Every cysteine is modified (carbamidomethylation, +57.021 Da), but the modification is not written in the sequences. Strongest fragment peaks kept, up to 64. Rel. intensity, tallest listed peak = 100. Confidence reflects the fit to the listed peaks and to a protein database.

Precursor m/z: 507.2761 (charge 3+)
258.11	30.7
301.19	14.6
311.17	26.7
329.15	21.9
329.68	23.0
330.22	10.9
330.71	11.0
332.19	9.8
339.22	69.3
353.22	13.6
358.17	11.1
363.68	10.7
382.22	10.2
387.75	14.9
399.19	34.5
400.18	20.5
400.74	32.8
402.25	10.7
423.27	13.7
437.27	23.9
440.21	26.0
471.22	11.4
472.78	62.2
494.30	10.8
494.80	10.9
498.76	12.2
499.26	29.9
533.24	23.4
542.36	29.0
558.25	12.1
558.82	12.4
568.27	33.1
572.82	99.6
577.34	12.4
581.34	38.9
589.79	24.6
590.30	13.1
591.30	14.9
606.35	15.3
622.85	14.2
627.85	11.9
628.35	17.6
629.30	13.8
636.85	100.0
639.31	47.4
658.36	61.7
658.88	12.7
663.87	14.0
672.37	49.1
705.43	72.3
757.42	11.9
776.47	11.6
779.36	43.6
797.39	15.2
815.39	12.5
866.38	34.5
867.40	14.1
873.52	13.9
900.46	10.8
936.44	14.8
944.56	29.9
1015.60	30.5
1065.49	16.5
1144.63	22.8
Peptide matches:
  KKVSVYPAAAEQASA | confident
Modifications: none | Explained intensity: 47% | Taxon: Myxococcus xanthus | Residues whose order the peaks leave open: K1-V5, P7-A8, S14-A15
Peak identities:
* 311.17 = int PAAA
* 329.15 = int AEQ
* 353.22 = b6^2
* 358.17 = y4-18
* 400.18 = int AAEQ
* 437.27 = b8^2
* 440.21 = int PAAAE
* 472.78 = b9^2
* 542.36 = b5
* 558.25 = y6-18
* 568.27 = int PAAAEQ
* 572.82 = b11^2
* 627.85 = b12-18^2
* 628.35 = b12-18^2 iso1
* 636.85 = b12^2
* 672.37 = b13^2
* 705.43 = b6
* 797.39 = y9-18
* 815.39 = y9
* 873.52 = b8
* 944.56 = b9
* 1015.60 = b10
* 1144.63 = b11

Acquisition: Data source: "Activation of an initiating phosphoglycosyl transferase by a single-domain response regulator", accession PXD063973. This one is from Myxococcus xanthus DK 1622. The sample: strain: DK1622 background; material: cells. Proteolytic enzyme: trypsin. Spectra were acquired by HCD fragmentation; the instrument was Orbitrap Exploris 480.